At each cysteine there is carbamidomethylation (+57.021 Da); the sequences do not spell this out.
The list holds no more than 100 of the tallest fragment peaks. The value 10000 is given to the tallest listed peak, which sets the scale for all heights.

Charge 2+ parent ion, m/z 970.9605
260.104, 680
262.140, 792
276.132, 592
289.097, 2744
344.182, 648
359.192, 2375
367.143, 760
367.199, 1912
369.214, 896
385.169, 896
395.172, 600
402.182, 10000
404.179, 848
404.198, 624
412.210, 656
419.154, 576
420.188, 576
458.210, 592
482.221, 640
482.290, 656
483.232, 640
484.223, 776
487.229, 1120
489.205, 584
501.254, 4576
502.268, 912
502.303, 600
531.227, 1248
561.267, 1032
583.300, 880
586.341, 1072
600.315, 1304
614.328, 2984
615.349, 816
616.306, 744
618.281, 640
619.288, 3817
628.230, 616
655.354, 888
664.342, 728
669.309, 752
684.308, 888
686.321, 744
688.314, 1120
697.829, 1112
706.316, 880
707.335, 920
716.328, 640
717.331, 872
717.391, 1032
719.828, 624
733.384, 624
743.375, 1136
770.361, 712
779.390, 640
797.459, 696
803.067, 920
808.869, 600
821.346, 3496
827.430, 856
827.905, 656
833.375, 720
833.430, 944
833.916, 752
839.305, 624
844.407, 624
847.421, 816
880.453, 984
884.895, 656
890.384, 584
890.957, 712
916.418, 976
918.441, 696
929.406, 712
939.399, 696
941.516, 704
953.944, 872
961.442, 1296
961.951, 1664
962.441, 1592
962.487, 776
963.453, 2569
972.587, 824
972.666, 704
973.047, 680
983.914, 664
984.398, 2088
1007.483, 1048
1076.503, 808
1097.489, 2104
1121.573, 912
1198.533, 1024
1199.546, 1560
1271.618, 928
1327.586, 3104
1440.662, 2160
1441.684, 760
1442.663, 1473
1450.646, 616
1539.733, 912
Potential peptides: {"CQLVLETLYDSHN[+0.9840]GYK": "very high"}
Molecular formula: C85H129N21O29S
Calculated monoisotopic mass: 1939.8986 Da
Precursor error: +4.1 ppm
Intensity explained: 48%
Cleavages seen: 13 of 15
Peak identities: 289.097 b2 | 344.182 int LET | 367.199 y3 | 402.182 b3 | 482.221 y4 | 483.232 b4-H2O | 484.223 b4-NH3 | 501.254 b4 | 586.341 a5 | 614.328 b5 | 619.288 y5 | 688.314 y6-H2O | 706.316 y6 | 743.375 b6 | 770.361 y13(2+) | 821.346 y7 | 844.407 b7 | 890.957 y15(2+) | 961.951 parent-H2O(2+) | 962.441 parent-NH3(2+) | 984.398 y8 | 1097.489 y9 | 1198.533 y10 | 1327.586 y11 | 1440.662 y12 | 1441.684 b12-H2O | 1442.663 b12-NH3 | 1539.733 y13

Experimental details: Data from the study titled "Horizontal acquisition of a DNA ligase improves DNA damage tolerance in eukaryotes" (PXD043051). Species sampled: Adineta vaga. Sample conditions: material: whole animal soluble protein extract. Protease: trypsin. Mass spectrometer: timsTOF Pro.